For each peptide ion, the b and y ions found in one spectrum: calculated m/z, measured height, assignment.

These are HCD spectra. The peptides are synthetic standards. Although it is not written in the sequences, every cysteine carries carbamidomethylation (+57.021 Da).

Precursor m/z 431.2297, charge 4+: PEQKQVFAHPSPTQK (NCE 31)
147.113 : 0.38 <y1>
227.103 : 0.30 <b2>
237.140 : 0.07 <y4++>
275.171 : 0.09 <y2>
306.161 : 0.09 <b5++>
329.182 : 1.00 <y6++>
355.161 : 0.26 <b3>
355.695 : 0.07 <b6++>
397.711 : 0.08 <y7++>
417.216 : 0.25 <b11+++>
433.230 : 0.09 <y8++>
473.272 : 0.95 <y4>
483.249 : 0.24 <b13+++>
483.256 : 0.24 <b4>
506.764 : 0.32 <y9++>
533.277 : 0.41 <b9++>
556.298 : 0.14 <y10++>
560.304 : 0.32 <y5>
611.315 : 0.15 <b5>
625.320 : 0.09 <b11++>
657.357 : 0.68 <y6>
684.375 : 0.12 <y12++>
710.383 : 0.09 <b6>
724.370 : 0.10 <b13++>

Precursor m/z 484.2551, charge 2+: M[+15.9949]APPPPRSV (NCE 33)
219.080 : 0.16 <b2>
278.166 : 0.13 <y5++>
316.133 : 0.05 <b3>
326.692 : 0.53 <y6++>
375.219 : 0.81 <y7++>
413.185 : 0.02 <b4>
458.272 : 0.07 <y4>
555.325 : 0.48 <y5>
652.378 : 0.60 <y6>
749.430 : 1.00 <y7>
820.468 : 0.05 <y8>

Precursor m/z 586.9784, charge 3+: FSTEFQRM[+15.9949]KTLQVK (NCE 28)
147.113 : 0.11 <y1>
235.108 : 0.25 <b2>
244.166 : 0.02 <y4++>
246.181 : 0.07 <y2>
374.240 : 0.03 <y3>
487.324 : 0.03 <y4>
510.305 : 0.04 <y8++>
574.334 : 0.08 <y9++>
588.372 : 0.07 <y5>
647.869 : 0.27 <y10++>
712.390 : 0.29 <y11++>
757.377 : 0.05 <b12++>
762.914 : 1.00 <y12++>
806.430 : 0.90 <y13++>

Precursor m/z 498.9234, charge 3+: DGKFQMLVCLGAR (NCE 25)
175.119 : 0.09 <y1>
246.156 : 0.02 <y2>
288.642 : 0.13 <b5++>
288.650 : 0.13 <y5++>
303.178 : 0.26 <y3>
338.184 : 0.07 <y6++>
354.163 : 0.08 <b6++>
410.705 : 0.11 <b7++>
416.262 : 0.29 <y4>
448.219 : 0.02 <b4>
460.239 : 0.02 <b8++>
460.246 : 0.02 <y8++>
576.292 : 1.00 <y5>
675.361 : 0.55 <y6>
707.318 : 0.41 <b6>
788.445 : 0.12 <y7>
820.402 : 0.32 <b7>
919.471 : 0.13 <b8>
919.485 : 0.13 <y8>

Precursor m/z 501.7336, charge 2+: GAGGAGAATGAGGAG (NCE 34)
129.066 : 0.63 <b2>
147.076 : 1.00 <y2>
186.087 : 0.70 <b3>
204.098 : 0.17 <y3>
243.109 : 0.35 <b4>
261.119 : 0.34 <y4>
314.146 : 0.68 <b5>
371.167 : 0.20 <b6>
442.204 : 0.22 <b7>
490.226 : 0.17 <y7>
513.242 : 0.16 <b8>
614.289 : 0.18 <b9>
671.311 : 0.66 <b10>
742.348 : 0.16 <b11>
856.391 : 0.40 <b13>

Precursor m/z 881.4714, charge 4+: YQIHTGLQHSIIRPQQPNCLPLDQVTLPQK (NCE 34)
147.113 : 0.11 <y1>
275.171 : 0.06 <y2>
292.129 : 0.46 <b2>
372.224 : 1.00 <y3>
405.213 : 0.08 <b3>
485.308 : 0.17 <y4>
539.775 : 0.09 <b9++>
542.272 : 0.15 <b4>
569.827 : 0.14 <y10++>
583.291 : 0.08 <b10++>
586.356 : 0.17 <y5>
634.343 : 0.13 <b16+++>
643.320 : 0.07 <b5>
685.424 : 0.08 <y6>
696.375 : 0.11 <b12++>
704.708 : 0.06 <b18+++>
758.052 : 0.08 <b19+++>
813.483 : 0.10 <y7>
928.510 : 0.21 <y8>
941.484 : 0.16 <b8>
951.011 : 0.26 <b16++>
1041.594 : 0.07 <y9>
1056.558 : 0.21 <b18++>
1078.543 : 0.08 <b9>
1123.110 : 0.08 <y19++>
1136.574 : 0.14 <b19++>
1138.647 : 0.49 <y10>
1193.116 : 0.13 <b20++>